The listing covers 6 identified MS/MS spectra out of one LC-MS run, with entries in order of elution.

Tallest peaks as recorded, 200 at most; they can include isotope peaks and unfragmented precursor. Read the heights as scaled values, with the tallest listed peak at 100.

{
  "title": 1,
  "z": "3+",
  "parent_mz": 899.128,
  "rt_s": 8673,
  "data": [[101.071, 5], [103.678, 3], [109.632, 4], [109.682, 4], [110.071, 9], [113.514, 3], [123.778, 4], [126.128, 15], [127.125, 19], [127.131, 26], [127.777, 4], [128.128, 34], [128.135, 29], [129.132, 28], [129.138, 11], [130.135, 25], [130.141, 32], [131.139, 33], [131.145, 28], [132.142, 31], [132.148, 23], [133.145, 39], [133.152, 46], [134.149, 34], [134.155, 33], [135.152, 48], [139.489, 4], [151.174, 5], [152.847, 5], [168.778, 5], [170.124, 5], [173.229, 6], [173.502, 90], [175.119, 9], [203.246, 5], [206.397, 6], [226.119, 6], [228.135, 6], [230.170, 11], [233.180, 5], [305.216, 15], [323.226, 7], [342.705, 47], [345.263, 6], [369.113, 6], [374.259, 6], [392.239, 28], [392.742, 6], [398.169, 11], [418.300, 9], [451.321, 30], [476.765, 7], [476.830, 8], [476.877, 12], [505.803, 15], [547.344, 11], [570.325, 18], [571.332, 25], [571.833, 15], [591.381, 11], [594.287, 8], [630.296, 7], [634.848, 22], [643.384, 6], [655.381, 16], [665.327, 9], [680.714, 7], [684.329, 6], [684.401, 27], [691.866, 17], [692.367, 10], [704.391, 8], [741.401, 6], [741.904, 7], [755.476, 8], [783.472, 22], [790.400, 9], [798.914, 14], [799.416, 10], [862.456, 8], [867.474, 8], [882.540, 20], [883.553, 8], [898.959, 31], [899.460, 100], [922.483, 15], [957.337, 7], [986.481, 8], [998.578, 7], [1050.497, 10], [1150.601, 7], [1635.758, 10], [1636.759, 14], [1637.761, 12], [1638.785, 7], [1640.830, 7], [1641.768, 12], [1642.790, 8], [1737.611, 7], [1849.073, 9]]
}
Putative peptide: (+304.21)-LEHVVQEENVDISEDGM(+15.99)K(+304.21)
ID confidence: 0.99
Molecular formula: C102[13C]14H189N25[15N]4O41S | Observed mass: 2694.362 Da
Peak labels: imm. Q at 101.071 | imm. H at 110.071 | reporter at 126.128 | reporter at 127.125 | reporter at 127.131 | reporter at 128.128 | reporter at 128.135 | reporter at 129.132 | reporter at 129.138 | reporter at 130.135 | reporter at 130.141 | reporter at 131.139 | reporter at 131.145 | reporter at 132.142 | reporter at 132.148 | reporter at 133.145 | reporter at 133.152 | reporter at 134.149 | reporter at 134.155 | reporter at 135.152 | tag ion at 305.216 | b3^2 at 342.705 | b4^2 at 392.239 | b4^2+i at 392.742 | b1 at 418.300 | y1 at 451.321 | b6^2 at 505.803 | b2 at 547.344 | b7^2 at 570.325 | y3-64 at 591.381 | b8^2 at 634.848 | y3 at 655.381 | b3 at 684.401 | b9^2 at 691.866 | b9^2+i at 692.367 | b10^2 at 741.401 | b10^2+i at 741.904 | a4 at 755.476 | b4 at 783.472 | b11-17^2 at 790.400 | b11^2 at 798.914 | b11^2+i at 799.416 | b5 at 882.540 | y6-64 at 922.483 | y6 at 986.481 | y8-64 at 1150.601

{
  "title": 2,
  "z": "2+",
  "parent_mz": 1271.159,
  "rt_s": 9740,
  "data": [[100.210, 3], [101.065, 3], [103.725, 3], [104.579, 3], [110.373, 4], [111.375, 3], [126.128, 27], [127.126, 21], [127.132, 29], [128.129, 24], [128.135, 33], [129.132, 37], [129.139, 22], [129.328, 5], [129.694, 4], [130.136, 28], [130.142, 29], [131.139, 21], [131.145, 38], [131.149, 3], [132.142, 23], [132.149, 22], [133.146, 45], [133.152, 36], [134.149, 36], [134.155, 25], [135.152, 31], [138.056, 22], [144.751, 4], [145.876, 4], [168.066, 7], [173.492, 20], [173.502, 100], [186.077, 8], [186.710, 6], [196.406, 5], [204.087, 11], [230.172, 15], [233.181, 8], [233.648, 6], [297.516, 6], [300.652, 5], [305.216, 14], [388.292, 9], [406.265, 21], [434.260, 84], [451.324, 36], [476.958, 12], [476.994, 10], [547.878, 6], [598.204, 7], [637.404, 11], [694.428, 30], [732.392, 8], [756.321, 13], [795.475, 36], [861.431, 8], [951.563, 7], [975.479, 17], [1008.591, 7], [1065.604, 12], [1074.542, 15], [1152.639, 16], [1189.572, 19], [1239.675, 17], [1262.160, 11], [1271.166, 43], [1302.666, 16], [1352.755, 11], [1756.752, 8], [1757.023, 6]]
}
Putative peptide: (+304.21)-EPNSENVDISSGGGVTGWK(+304.21)
ID confidence: 0.99
Molecular formula: C97[13C]14H175N25[15N]4O38 | Observed mass: 2540.303 Da
Peak labels: reporter at 126.128 | reporter at 127.126 | reporter at 127.132 | reporter at 128.129 | reporter at 128.135 | reporter at 129.132 | reporter at 129.139 | reporter at 130.136 | reporter at 130.142 | reporter at 131.139 | reporter at 131.145 | reporter at 131.149 | reporter at 132.142 | reporter at 132.149 | reporter at 133.146 | reporter at 133.152 | reporter at 134.149 | reporter at 134.155 | reporter at 135.152 | tag ion at 305.216 | a1 at 406.265 | b1 at 434.260 | y1 at 451.324 | y2 at 637.404 | y3 at 694.428 | b4 at 732.392 | y4 at 795.475 | b5 at 861.431 | y6 at 951.563 | b6 at 975.479 | y7 at 1008.591 | y8 at 1065.604 | b7 at 1074.542 | y9 at 1152.639 | b8 at 1189.572 | y10 at 1239.675 | precursor-18^2 at 1262.160 | precursor^2 at 1271.166 | b9 at 1302.666 | y11 at 1352.755

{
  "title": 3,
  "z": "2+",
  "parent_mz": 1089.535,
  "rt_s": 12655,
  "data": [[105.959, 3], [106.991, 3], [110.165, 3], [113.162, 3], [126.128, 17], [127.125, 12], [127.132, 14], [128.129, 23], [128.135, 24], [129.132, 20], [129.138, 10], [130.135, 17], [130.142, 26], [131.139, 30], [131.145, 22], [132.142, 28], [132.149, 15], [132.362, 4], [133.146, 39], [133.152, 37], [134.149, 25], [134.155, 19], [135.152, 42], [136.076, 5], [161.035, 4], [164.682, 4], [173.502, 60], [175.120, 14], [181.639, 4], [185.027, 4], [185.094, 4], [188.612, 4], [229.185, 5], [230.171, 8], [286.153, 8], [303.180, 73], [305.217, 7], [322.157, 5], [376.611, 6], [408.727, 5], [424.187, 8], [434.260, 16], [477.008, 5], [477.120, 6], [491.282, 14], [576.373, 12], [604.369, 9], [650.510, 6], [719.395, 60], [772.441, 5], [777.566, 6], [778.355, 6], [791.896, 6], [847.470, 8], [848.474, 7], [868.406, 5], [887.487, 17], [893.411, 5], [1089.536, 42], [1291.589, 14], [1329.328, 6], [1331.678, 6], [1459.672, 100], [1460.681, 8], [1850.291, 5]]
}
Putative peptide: (+304.21)-EGIDPAPYYWYTDQR
ID confidence: 0.90
Molecular formula: C95[13C]7H141N21[15N]2O30 | Observed mass: 2177.055 Da
Peak labels: reporter at 126.128 | reporter at 127.125 | reporter at 127.132 | reporter at 128.129 | reporter at 128.135 | reporter at 129.132 | reporter at 129.138 | reporter at 130.135 | reporter at 130.142 | reporter at 131.139 | reporter at 131.145 | reporter at 132.142 | reporter at 132.149 | reporter at 133.146 | reporter at 133.152 | reporter at 134.149 | reporter at 134.155 | reporter at 135.152 | imm. Y at 136.076 | y1 at 175.120 | y2-17 at 286.153 | y2 at 303.180 | tag ion at 305.217 | int(PYY) at 424.187 | b1 at 434.260 | b2 at 491.282 | a3 at 576.373 | b3 at 604.369 | b4 at 719.395 | y6 at 868.406 | b6 at 887.487 | precursor^2 at 1089.536 | y9 at 1291.589 | y11 at 1459.672 | y11+i at 1460.681

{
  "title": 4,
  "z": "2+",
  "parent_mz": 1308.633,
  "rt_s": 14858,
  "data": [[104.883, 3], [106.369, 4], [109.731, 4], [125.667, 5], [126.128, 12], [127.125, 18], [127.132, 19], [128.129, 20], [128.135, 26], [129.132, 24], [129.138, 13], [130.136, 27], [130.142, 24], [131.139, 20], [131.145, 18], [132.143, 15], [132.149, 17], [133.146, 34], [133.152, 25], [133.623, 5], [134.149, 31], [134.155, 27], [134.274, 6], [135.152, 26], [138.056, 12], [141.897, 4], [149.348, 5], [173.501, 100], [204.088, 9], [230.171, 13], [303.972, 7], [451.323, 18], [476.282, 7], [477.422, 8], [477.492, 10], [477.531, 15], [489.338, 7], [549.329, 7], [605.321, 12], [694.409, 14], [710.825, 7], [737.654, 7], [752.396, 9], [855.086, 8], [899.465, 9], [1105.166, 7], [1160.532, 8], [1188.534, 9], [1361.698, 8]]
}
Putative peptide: (+304.21)-GNEFFC(+57.02)EVDEDYIQDK(+304.21)
ID confidence: 0.90
Molecular formula: C103[13C]14H172N22[15N]4O39S | Observed mass: 2615.251 Da
Peak labels: reporter at 126.128 | reporter at 127.125 | reporter at 127.132 | reporter at 128.129 | reporter at 128.135 | reporter at 129.132 | reporter at 129.138 | reporter at 130.136 | reporter at 130.142 | reporter at 131.139 | reporter at 131.145 | reporter at 132.143 | reporter at 132.149 | reporter at 133.146 | reporter at 133.152 | reporter at 134.149 | reporter at 134.155 | reporter at 135.152 | y1 at 451.323 | b2 at 476.282 | y2-17 at 549.329 | b3 at 605.321 | y3 at 694.409 | b4 at 752.396 | b5 at 899.465 | b7 at 1188.534

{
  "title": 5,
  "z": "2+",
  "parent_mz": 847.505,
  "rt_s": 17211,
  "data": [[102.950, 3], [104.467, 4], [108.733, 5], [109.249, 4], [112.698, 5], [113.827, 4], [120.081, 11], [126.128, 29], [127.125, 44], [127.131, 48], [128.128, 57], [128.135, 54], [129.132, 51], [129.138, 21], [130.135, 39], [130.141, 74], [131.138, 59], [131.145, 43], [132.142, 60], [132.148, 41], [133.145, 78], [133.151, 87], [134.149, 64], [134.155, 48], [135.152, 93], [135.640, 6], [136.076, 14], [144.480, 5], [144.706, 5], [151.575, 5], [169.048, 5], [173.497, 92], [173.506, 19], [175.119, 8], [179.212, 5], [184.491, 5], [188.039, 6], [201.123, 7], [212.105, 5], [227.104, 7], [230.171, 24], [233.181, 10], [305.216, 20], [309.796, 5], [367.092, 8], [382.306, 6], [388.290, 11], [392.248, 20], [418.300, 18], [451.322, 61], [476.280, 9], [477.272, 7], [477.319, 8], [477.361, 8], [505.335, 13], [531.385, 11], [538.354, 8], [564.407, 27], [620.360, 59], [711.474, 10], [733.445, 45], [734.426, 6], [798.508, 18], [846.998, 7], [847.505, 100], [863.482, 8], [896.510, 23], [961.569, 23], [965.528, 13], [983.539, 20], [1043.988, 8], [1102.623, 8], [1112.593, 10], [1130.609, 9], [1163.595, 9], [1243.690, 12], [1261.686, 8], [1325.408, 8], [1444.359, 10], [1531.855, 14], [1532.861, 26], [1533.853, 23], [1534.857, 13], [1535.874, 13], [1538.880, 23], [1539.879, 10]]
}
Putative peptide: (+304.21)-SLDIYSFIK(+304.21)
ID confidence: 0.99
Molecular formula: C68[13C]14H130N12[15N]4O21 | Observed mass: 1692.995 Da
Peak labels: imm. F at 120.081 | reporter at 126.128 | reporter at 127.125 | reporter at 127.131 | reporter at 128.128 | reporter at 128.135 | reporter at 129.132 | reporter at 129.138 | reporter at 130.135 | reporter at 130.141 | reporter at 131.138 | reporter at 131.145 | reporter at 132.142 | reporter at 132.148 | reporter at 133.145 | reporter at 133.151 | reporter at 134.149 | reporter at 134.155 | reporter at 135.152 | imm. Y at 136.076 | tag ion at 305.216 | b1 at 392.248 | y1 at 451.322 | b2 at 505.335 | y2 at 564.407 | b3 at 620.360 | y3 at 711.474 | b4 at 733.445 | y4 at 798.508 | precursor^2 at 847.505 | b5 at 896.510 | y5 at 961.569 | b6-18 at 965.528 | b6 at 983.539 | a7 at 1102.623 | b7-18 at 1112.593 | b7 at 1130.609 | b8 at 1243.690

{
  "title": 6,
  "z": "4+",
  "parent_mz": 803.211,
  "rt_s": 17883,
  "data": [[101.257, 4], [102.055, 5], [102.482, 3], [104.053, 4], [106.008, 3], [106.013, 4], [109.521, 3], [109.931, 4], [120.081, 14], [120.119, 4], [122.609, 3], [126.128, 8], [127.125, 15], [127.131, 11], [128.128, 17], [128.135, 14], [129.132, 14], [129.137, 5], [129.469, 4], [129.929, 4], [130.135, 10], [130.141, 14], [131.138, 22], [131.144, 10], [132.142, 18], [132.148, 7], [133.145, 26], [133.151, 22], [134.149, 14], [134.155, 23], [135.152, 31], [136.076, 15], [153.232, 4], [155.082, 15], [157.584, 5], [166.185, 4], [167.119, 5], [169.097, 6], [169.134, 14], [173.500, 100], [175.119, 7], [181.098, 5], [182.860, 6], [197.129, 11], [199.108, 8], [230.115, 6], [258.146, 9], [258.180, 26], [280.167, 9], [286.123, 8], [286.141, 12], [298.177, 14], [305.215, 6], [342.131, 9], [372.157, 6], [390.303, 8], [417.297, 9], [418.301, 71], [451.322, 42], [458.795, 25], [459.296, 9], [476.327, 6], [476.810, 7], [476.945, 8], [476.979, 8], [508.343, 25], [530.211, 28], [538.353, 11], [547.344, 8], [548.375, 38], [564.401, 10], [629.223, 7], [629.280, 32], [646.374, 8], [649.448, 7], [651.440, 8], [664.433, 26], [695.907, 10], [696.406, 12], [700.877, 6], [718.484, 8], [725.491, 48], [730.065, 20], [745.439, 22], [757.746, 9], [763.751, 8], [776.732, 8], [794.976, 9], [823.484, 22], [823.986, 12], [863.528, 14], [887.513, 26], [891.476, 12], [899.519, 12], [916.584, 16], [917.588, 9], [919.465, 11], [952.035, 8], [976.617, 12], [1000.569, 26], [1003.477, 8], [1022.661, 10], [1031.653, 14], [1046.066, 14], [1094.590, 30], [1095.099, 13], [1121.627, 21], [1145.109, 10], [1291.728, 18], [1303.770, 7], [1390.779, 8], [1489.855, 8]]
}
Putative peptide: (+304.21)-LPPLPVTPGMEGAGVVVAVGEGVGDRK(+304.21)
ID confidence: 0.99
Molecular formula: C131[13C]14H243N33[15N]4O41S | Observed mass: 3208.815 Da
Peak labels: imm. E at 102.055 | imm. M at 104.053 | reporter at 126.128 | reporter at 127.125 | reporter at 127.131 | reporter at 128.128 | reporter at 128.135 | reporter at 129.132 | reporter at 129.137 | reporter at 130.135 | reporter at 130.141 | reporter at 131.138 | reporter at 131.144 | reporter at 132.142 | reporter at 132.148 | reporter at 133.145 | reporter at 133.151 | reporter at 134.149 | reporter at 134.155 | reporter at 135.152 | int(PVT-18) at 280.167 | int(PGM) at 286.123 | int(VGE) at 286.141 | int(PVT) at 298.177 | tag ion at 305.215 | a1 at 390.303 | b1 at 418.301 | y1 at 451.322 | y10^2 at 646.374 | y11^2 at 695.907 | y11^2+i at 696.406 | b4 at 725.491 | y20^3 at 730.065 | y12^2 at 745.439 | y21^3 at 763.751 | y13^2 at 794.976 | y14^2 at 823.484 | y14^2+i at 823.986 | y16^2 at 887.513 | y17^2 at 952.035 | b7 at 1022.661 | y19^2 at 1046.066 | y20^2 at 1094.590 | y20^2+i at 1095.099 | y8 at 1121.627 | y21^2 at 1145.109 | y10 at 1291.728 | y12 at 1489.855

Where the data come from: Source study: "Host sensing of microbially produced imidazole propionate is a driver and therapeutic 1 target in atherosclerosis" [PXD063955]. In terms of species, the sample is from Mus musculus. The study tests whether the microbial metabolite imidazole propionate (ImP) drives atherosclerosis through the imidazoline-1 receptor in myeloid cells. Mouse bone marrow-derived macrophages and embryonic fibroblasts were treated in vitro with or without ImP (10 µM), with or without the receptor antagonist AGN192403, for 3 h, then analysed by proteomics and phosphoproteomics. The digestion used trypsin. Instrument = Orbitrap Fusion; fragmentation = HCD.